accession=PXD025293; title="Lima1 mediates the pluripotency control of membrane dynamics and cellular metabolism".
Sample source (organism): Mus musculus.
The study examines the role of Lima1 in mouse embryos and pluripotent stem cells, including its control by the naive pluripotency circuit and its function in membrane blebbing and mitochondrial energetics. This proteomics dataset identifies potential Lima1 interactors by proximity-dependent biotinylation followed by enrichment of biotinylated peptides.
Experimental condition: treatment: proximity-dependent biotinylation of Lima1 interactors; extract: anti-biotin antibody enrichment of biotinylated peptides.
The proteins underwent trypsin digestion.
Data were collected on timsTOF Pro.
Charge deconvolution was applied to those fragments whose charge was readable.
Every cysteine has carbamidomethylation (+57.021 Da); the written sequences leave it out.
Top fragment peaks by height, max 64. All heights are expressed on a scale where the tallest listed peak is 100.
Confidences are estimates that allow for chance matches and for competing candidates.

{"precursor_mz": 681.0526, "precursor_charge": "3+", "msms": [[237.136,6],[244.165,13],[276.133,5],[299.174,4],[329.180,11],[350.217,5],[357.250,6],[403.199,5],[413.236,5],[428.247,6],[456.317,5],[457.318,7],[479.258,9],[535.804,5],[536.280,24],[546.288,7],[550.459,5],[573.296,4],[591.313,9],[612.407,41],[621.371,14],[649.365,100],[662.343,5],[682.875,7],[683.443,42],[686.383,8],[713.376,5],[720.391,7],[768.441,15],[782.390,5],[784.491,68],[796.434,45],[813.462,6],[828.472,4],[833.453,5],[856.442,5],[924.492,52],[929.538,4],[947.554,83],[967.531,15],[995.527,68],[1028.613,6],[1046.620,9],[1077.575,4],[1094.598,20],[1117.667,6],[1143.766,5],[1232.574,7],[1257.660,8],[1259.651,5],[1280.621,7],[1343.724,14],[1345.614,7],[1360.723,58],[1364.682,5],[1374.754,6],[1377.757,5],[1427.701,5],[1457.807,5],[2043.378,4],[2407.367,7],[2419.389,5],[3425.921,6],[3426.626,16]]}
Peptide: VHLEGIFQAVYTAGVVLPK
Posterior probability: 99%
Runners-up: -
PTMs: none
Elemental formula: C97H153N23O25
Protein match: Glycylpeptide N-tetradecanoyltransferase 1 (Nmt1, O70310)
Residues: 271-289
Observed mass: 2040.136 Da
Peak labels: 244.165 [y(2)+] | 357.250 [y(3)+] | 456.317 [y(4)+] | 612.407 [y(6)+] | 683.443 [y(7)+] | 784.491 [y(8)+] | 947.554 [y(9)+] | 1046.620 [y(10)+] | 1117.667 [y(11)+] | 237.136 [b(2)+] | 350.217 [b(3)+] | 479.258 [b(4)+] | 536.280 [b(5)+] | 649.365 [b(6)+] | 796.434 [b(7)+] | 924.492 [b(8)+] | 995.527 [b(9)+] | 1094.598 [b(10)+] | 1257.660 [b(11)+] | 929.538 [y(9)-H2O+] | 1028.613 [y(10)-H2O+] | 1077.575 [b(10)-NH3+] | 621.371 [a(6)+] | 768.441 [a(7)+] | 967.531 [a(9)+] | 276.133 [internal FQ] | 329.180 [internal TAGV] | 413.236 [internal LEGI]